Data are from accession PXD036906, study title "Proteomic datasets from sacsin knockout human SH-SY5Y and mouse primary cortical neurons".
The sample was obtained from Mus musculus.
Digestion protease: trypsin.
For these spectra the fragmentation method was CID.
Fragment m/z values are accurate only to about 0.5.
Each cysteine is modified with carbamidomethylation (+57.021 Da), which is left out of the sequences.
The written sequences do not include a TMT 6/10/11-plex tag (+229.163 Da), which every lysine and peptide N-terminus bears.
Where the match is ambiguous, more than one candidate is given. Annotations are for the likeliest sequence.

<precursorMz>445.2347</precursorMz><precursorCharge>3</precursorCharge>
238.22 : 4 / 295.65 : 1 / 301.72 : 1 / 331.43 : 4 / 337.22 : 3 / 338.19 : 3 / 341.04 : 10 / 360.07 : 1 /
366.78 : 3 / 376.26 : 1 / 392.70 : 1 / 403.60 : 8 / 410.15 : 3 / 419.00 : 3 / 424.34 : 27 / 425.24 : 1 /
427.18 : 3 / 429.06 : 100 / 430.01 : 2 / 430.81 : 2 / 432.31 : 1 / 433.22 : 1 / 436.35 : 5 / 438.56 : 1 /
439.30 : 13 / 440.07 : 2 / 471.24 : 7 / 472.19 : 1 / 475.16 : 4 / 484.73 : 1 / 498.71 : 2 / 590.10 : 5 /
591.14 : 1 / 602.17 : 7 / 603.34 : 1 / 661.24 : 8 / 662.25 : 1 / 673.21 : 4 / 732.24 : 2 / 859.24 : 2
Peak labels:
338.19	y2 +YR
475.16	y3 +H
238.22	y3²⁺
590.10	y4 +D
661.24	y5 +A
732.24	y6 +A
366.78	y6²⁺
471.24	b2 +LQ
602.17	b3 +M
673.21	b4 +A
337.22	b4²⁺
498.71	b7²⁺ +ADH
439.30	precursor-H2O³⁺
472.19	b2 isotope
591.14	y4 isotope
603.34	b3 isotope
662.25	y5 isotope
Possible sequences: {"LQMAADHYR": 0.99}
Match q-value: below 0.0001 | Protein: Tax1-binding protein 1 homolog (Tax1bp1, Q3UKC1) | Position in protein: 442-450 | Observed mass: 1332.682 Da | Order not fixed by the main ion series: L1-Q2, Y8-R9